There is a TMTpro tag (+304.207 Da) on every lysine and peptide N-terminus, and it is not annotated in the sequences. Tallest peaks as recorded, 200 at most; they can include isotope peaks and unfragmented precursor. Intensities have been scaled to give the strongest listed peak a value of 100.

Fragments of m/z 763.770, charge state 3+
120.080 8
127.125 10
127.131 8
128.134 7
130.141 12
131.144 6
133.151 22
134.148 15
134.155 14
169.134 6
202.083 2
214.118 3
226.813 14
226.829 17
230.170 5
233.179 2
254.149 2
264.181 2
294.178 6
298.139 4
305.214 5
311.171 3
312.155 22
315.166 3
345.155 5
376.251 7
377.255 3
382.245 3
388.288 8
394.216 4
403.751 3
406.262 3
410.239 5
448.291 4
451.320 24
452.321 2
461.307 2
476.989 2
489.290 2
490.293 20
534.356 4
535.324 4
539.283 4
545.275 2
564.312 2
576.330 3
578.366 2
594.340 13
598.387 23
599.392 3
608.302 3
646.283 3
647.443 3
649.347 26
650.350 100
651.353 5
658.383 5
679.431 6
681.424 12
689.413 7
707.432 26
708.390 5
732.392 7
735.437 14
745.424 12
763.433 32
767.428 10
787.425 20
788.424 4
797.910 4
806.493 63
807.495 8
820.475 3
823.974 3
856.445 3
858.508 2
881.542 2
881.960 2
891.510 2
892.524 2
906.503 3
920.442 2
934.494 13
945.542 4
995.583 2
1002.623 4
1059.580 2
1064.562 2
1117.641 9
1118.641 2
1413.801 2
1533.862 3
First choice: TTSIVPVDLNSLM(ox)FK, probability 0.99
Theoretical neutral mass: 2288.2947 Da | Matched intensity: 47% | Backbone bonds with an ion: 12 of 14 | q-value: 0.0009
Fragment matches: 120.080 [Imm-F]; 127.125 [reporter]; 127.131 [reporter]; 128.134 [reporter]; 130.141 [reporter]; 131.144 [reporter]; 133.151 [reporter]; 134.148 [reporter]; 134.155 [reporter]; 305.214 [tag ion]; 312.155 [int. PVD]; 315.166 [int. LNS]; 406.262 [b1]; 451.320 [y1]; 452.321 [y1 M+1]; 539.283 [int. PVDLN]; 576.330 [b3-H2O]; 594.340 [b3]; 598.387 [y2]; 599.392 [y2 M+1]; 679.431 [a4]; 681.424 [y3-CH4SO]; 689.413 [b4-H2O]; 707.432 [b4]; 745.424 [y3]; 806.493 [b5]; 807.495 [b5 M+1]; 858.508 [y4]; 881.542 [y5-CH4SO]; 945.542 [y5]; 995.583 [y6-CH4SO]; 1002.623 [b7]; 1059.580 [y6]; 1117.641 [b8]; 1118.641 [b8 M+1]; 1413.801 [b11-H2O]

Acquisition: Proteins were proteolysed with trypsin. The spectra were recorded on Orbitrap Fusion Lumos.